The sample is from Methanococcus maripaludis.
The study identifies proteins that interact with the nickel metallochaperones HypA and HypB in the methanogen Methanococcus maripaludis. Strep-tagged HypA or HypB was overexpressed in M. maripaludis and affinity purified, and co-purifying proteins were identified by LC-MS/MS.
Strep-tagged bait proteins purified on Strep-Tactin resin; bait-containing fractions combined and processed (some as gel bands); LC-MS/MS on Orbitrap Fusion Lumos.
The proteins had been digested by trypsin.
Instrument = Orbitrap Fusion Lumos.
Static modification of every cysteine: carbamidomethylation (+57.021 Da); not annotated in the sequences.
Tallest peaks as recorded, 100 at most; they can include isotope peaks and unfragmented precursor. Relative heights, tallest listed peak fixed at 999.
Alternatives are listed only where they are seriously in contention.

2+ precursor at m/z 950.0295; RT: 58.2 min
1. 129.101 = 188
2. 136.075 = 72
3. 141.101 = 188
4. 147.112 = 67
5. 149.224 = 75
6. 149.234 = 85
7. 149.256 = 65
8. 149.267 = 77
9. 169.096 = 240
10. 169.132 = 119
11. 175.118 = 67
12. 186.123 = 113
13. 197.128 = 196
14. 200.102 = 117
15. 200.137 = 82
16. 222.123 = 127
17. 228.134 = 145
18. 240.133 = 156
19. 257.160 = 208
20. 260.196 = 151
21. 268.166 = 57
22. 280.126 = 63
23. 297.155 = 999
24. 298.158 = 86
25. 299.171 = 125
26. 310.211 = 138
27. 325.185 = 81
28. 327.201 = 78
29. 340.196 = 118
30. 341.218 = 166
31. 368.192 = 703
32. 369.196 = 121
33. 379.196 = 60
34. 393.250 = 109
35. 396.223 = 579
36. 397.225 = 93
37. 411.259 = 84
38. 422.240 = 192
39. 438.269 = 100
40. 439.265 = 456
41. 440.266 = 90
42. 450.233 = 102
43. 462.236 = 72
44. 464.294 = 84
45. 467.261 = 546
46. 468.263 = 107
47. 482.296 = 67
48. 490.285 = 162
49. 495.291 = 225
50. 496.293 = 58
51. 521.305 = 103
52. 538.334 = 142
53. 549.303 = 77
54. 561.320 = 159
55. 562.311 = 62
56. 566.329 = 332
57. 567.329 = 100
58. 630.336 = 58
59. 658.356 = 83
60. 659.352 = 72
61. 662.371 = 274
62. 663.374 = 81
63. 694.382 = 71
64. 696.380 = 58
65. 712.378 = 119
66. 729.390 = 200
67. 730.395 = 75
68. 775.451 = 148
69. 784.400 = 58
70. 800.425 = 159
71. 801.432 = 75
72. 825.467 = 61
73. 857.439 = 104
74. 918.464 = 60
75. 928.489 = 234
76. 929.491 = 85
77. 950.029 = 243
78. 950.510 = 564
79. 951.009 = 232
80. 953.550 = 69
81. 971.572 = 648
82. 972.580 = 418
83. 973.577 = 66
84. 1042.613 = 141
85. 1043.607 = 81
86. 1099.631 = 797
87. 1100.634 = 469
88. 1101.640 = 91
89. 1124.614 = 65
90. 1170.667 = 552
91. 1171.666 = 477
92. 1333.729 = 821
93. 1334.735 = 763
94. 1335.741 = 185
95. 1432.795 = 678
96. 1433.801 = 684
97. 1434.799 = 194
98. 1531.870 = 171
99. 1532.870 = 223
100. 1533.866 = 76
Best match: APAQVVYAGAPVITATEIK (99%)
PTMs: none; Chemical formula: C87H143N21O26; Matched intensity: 85%; Cleavages seen: 15 of 18; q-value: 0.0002; Neutral mass: 1898.044 Da; Stretches of unproven order: A1-P2, P11-V12, T16-E17
Identified fragments: y_1-H2O 129.10, Imm-Y 136.08, a_2 141.10, y_1 147.11, b_2 169.10, internal PV-CO 169.13, internal PV 197.13, internal AQ 200.10, internal QV-CO 200.14, b_3-H2O 222.12, internal QV 228.13, b_3 240.13, y_2 260.20, internal APV 268.17, internal PAQ 297.16, internal PAQ isotope 298.16, internal AQV 299.17, internal PVI 310.21, internal GAPV 325.19, internal QVV 327.20, a_4 340.20, b_4 368.19, b_4 isotope 369.20, internal PAQV 396.22, internal PAQV isotope 397.23, internal PVIT 411.26, a_5 439.27, a_5 isotope 440.27, b_5-NH3 450.23, b_5 467.26, b_5 isotope 468.26, internal PVITA 482.30, y_4 490.29, internal PAQVV 495.29, internal PAQVV isotope 496.29, a_6 538.33, b_6-NH3 549.30, y_5 561.32, b_6 566.33, b_6 isotope 567.33, y_13-H2O++ 658.36, y_6 662.37, y_6 isotope 663.37, b_7 729.39, b_7 isotope 730.40, y_7 775.45, b_8 800.43, b_8 isotope 801.43, b_9 857.44, b_10 928.49, b_10 isotope 929.49, precursor++ 950.03, y_9-H2O 953.55, y_9 971.57, y_9 isotope 972.58, y_9 2nd isotope 973.58, y_10 1042.61, y_10 isotope 1043.61, y_11 1099.63, y_11 isotope 1100.63, y_11 2nd isotope 1101.64, b_12 1124.61, y_12 1170.67, y_12 isotope 1171.67, y_13 1333.73, y_13 isotope 1334.74, y_13 2nd isotope 1335.74, y_14 1432.80, y_14 isotope 1433.80, y_14 2nd isotope 1434.80, y_15 1531.87, y_15 isotope 1532.87, y_15 2nd isotope 1533.87